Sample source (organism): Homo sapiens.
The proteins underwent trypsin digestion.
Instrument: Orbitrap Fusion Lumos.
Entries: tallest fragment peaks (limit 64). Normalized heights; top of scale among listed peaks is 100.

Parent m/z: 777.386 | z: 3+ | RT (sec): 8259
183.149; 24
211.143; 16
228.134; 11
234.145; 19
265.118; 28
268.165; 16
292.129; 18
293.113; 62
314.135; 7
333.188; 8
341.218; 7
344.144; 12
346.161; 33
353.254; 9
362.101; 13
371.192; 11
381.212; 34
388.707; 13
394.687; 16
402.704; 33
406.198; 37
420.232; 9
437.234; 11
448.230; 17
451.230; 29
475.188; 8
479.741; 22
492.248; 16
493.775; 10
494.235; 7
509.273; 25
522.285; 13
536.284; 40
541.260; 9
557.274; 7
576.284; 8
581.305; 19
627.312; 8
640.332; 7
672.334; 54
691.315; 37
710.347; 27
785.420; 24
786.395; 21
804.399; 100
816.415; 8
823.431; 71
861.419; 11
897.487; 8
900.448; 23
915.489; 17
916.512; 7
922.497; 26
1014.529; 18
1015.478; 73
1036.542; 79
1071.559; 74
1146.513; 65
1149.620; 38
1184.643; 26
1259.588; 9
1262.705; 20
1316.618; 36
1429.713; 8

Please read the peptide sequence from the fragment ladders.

Precursor: m/z 777.386; charge: 3+; neutral mass: 2329.136 Da.

y series, C-terminal residue first, counted from water plus a proton (19.018):
y2 234.145: +215.127 = a mass that would fit K + S
y3 381.212: +147.067 = F
y4 509.273: +128.061 = Q
y5 672.334: +163.061 = Y
y6 785.420: +113.086 = L/I
y7 900.448: +115.028 = D
y8 1015.478: +115.030 = D
y9 1146.513: +131.035 = M
y10 1259.588: +113.075 = L/I
y11 1316.618: +57.030 = G
y12 1429.713: +113.095 = L/I
Intact peptide (MH+) less the final y ion: 900.43 = a stretch of undetermined residues

From a start of one proton (1.007), the b ions read from the N-terminal end:
b? 448.230: +447.223 = a stretch of undetermined residues
b? 576.284: +128.054 = Q
b? 691.315: +115.031 = D
b? 804.399: +113.084 = L/I
b? 1014.529: +210.130 = a mass that would fit L/I + P
b? 1071.559: +57.030 = G
b? 1184.643: +113.084 = L/I

The complement of y 1429.713 lies 97.04 from b 804.399: P

Putting the steps together: (447.223 Da)QDLPLGLMDDLYQF(215.127 Da). This is not a full sequence. Mass does not tell L from I, so L stands for either.

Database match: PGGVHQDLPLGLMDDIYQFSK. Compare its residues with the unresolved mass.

Gap 447.223 -> PGGVH (447.223)
Gap 215.127 -> SK (215.127)
Peptide mass: 2329.141 Da (calculated).

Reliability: 0.99
Interpreted peaks: [(183.149, "internal LP-CO"), (211.143, "internal LP"), (234.145, "y2"), (268.165, "internal PLG"), (292.129, "internal YQ"), (344.144, "internal DDI"), (346.161, "b7^2"), (362.101, "internal MDD"), (381.212, "y3"), (402.704, "b8^2"), (420.232, "a5"), (448.230, "b5"), (451.230, "b9^2"), (475.188, "internal LMDD"), (492.248, "y4-NH3"), (494.235, "internal HQDL"), (509.273, "y4"), (536.284, "b11^2"), (576.284, "b6"), (672.334, "y5"), (691.315, "b7"), (785.420, "y6"), (786.395, "b8-H2O"), (804.399, "b8"), (900.448, "y7"), (1014.529, "b10"), (1015.478, "y8"), (1071.559, "b11"), (1146.513, "y9"), (1184.643, "b12"), (1259.588, "y10"), (1316.618, "y11"), (1429.713, "y12")]